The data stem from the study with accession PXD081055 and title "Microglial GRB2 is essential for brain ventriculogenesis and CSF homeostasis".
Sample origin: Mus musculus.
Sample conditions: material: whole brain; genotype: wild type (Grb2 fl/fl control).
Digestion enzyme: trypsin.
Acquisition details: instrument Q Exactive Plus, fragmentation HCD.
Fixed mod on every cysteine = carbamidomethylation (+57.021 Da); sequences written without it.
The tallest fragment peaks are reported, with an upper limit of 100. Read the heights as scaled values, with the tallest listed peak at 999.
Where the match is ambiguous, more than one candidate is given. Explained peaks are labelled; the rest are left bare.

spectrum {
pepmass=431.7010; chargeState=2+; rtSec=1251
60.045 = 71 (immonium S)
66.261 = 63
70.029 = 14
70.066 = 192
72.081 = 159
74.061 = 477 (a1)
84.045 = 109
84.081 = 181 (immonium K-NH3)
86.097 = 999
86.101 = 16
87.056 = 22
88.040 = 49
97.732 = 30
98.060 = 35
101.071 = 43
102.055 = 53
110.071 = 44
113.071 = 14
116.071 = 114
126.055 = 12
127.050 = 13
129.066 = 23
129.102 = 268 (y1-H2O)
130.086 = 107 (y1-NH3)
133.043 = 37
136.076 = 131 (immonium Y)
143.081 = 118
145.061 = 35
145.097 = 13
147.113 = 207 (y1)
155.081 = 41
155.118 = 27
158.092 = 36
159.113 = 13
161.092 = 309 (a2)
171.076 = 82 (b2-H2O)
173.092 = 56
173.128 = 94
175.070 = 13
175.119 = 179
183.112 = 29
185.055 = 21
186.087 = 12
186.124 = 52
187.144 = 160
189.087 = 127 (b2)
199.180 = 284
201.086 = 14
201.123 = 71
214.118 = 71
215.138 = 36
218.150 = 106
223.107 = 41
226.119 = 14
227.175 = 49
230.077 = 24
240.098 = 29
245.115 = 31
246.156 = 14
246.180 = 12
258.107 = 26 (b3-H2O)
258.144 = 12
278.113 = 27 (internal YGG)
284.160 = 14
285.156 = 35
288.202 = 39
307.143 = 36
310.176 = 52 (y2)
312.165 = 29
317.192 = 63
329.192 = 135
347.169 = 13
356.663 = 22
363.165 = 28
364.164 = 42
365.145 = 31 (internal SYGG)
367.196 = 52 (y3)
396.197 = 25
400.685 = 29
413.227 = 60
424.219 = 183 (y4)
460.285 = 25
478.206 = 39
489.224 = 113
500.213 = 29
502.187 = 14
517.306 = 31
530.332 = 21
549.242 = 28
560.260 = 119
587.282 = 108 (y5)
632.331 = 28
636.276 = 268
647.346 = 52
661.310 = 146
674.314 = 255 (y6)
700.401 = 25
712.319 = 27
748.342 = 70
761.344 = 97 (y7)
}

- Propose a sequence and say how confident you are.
  TSSYGGYK [very strong, 99%]

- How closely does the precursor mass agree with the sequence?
  Since the calculated m/z is 431.7007, the error works out to +0.7 ppm.

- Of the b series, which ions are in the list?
  b2.

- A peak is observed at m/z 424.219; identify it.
  The ion observed at m/z 424.219 is y4. It represents the last 4 residues (GGYK), charge 1+.